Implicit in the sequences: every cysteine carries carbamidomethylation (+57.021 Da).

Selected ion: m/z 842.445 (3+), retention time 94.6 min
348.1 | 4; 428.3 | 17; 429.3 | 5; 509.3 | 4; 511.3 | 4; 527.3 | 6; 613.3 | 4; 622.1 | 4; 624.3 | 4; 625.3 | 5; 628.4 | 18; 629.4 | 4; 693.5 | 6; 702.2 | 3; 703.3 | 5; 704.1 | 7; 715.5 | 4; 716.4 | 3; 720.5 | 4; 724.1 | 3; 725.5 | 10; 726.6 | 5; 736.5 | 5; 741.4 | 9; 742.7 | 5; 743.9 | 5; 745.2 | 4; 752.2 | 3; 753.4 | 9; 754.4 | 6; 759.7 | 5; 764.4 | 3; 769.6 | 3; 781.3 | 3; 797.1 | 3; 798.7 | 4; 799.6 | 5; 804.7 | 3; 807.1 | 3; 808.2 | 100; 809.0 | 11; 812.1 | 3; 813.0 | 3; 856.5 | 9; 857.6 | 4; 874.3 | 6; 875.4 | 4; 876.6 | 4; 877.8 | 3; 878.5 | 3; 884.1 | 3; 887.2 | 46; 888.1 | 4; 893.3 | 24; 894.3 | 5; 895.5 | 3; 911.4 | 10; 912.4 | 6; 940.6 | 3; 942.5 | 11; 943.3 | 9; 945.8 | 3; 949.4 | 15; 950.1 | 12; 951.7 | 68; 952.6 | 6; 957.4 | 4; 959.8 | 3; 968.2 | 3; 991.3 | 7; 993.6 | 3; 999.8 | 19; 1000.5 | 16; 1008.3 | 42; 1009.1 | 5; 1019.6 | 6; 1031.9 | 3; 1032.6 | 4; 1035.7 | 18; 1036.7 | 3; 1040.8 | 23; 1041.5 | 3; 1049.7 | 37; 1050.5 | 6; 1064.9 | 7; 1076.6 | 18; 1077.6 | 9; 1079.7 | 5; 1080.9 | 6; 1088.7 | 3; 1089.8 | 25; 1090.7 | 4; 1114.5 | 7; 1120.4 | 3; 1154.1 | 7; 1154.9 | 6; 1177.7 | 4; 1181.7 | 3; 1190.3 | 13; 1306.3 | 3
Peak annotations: y4+ at 428.3; y5+ at 527.3; y6+ at 628.4; y7+ at 741.4; y8+ at 856.5; y9+ at 1019.6; y10+ at 1076.6; y11+ at 1177.7; y15++ at 808.2; y17++ at 887.2; y18++ at 951.7; y19++ at 1008.3; y20++ at 1089.8; b3+ at 348.1; b4+ at 511.3; b5+ at 624.3; b6+ at 753.4; b8+ at 911.4; b13++ at 725.5; b17++ at 949.4; b18++ at 1000.5; b19++ at 1049.7; b22++ at 1190.3; y5-H2O+ at 509.3; y18-H2O++ at 942.5; b8-H2O+ or b16++ at 893.3; y4+ isotope at 429.3; y6+ isotope at 629.4; y8+ isotope at 857.6; b8+ isotope at 912.4; y10+ isotope at 1077.6
Best hit: AFEYLESAPARLTGYDITVPLAK
Estimated confidence: 99%
Modifications: none
Explained intensity: 61%
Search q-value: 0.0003
From protein: Pyruvate dehydrogenase (Lipoamide) e1-beta chain (pdhB, Q601D8)
Protein's organism: Mesomycoplasma hyopneumoniae
Measured neutral mass: 2524.313 Da
Residues the ladder does not order: A1-E3, S7-A8, P9-L12, P20-A22

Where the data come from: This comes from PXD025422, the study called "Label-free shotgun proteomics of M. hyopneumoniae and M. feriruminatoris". The study's record names Mesomycoplasma hyopneumoniae 232 and Mycoplasma feriruminatoris. The sample: strain: 232; material: cells; medium: Hayflick medium without glucose with 0.5% sodium pyruvate; time: 48 h growth. Digestion: trypsin. The peptide ions were fragmented by CID; the mass spectrometer was LTQ Orbitrap Velos. MS2 resolution: low (0.5 m/z tolerance).